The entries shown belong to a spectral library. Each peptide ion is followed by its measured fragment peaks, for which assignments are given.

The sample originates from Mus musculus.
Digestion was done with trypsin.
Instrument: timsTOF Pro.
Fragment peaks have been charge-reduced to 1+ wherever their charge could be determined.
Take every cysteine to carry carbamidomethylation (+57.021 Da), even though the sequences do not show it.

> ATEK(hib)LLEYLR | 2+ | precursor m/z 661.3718
{213.153, 2.4}
{288.208, 2.3} y2
{319.157, 2.6}
{445.228, 2.6} TEK(hib) internal
{451.265, 12.2} y3
{480.316, 2.3}
{498.257, 5.0} b4-H2O
{516.262, 6.8} b4
{517.277, 3.0}
{549.317, 2.0}
{580.309, 21.0} y4
{601.357, 2.4} a5
{604.831, 3.1}
{607.841, 2.1}
{629.346, 9.3} b5
{638.848, 4.9}
{665.362, 2.7}
{680.412, 1.9}
{684.363, 2.2}
{693.394, 37.8} y5
{720.349, 2.0}
{735.343, 4.5}
{743.433, 2.9}
{754.454, 2.9}
{781.433, 1.9}
{788.462, 2.3} y6-H2O
{806.476, 49.5} y6
{867.523, 4.7}
{980.614, 4.2}
{1020.613, 16.5} y7
{1131.635, 5.8} y8-H2O
{1149.652, 21.4} y8
{1150.627, 2.5}
{1151.642, 2.6}
{1232.686, 3.2} y9-H2O
{1241.677, 2.5}
{1250.696, 2.8} y9
{1285.724, 9.2}
{1303.729, 21.8}
{1321.734, 100.0} prec
Estimated confidence: very likely

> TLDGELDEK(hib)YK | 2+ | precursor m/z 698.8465
{215.139, 1.3} b2
{302.093, 1.8}
{387.187, 1.5} b4
{498.220, 2.7} b5-H2O
{516.231, 2.0} b5
{555.789, 1.1}
{577.309, 1.2}
{591.346, 1.0}
{635.316, 1.2}
{653.354, 3.9} y4
{700.778, 1.1}
{744.350, 1.4} b7
{750.366, 1.1} y5-H2O
{768.375, 11.1} y5
{873.388, 1.5} b8
{881.463, 11.6} y6
{1009.465, 1.5}
{1010.497, 3.5} y7
{1012.519, 1.2}
{1067.524, 2.4} y8
{1070.521, 1.6}
{1087.511, 1.5} b9
{1164.554, 2.2} y9-H2O
{1182.553, 62.5} y9
{1295.633, 7.3} y10
{1353.569, 1.5}
{1373.838, 1.6}
{1378.676, 15.4}
{1396.685, 100.0} prec
Estimated confidence: very likely

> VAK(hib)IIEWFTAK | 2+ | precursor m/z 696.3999
{321.199, 2.0}
{368.163, 2.1}
{385.246, 28.8} b3
{399.262, 1.4} AK(hib)I internal
{443.761, 2.6}
{470.333, 3.3} a4
{498.330, 12.4} b4
{512.345, 3.7} AK(hib)II internal
{539.326, 2.7}
{545.306, 2.0}
{578.333, 1.7}
{596.242, 1.5}
{620.021, 2.1}
{645.400, 1.7}
{652.348, 2.8} y5
{653.874, 1.8}
{661.368, 1.5}
{674.301, 1.7}
{698.042, 1.4}
{703.399, 2.2}
{715.921, 2.9}
{740.455, 3.3} b6
{777.752, 3.2}
{781.392, 21.3} y6
{790.075, 1.8}
{810.430, 2.8}
{840.464, 2.0}
{885.499, 2.1}
{894.412, 1.8}
{894.474, 55.0} y7
{926.532, 2.3} b7
{993.564, 1.7}
{1007.557, 35.0} y8
{1024.476, 1.5}
{1074.605, 1.4}
{1221.692, 41.7} y9
{1223.688, 2.3}
{1292.728, 13.9} y10
{1391.795, 100.0} prec
{1393.693, 4.0}
Estimated confidence: very likely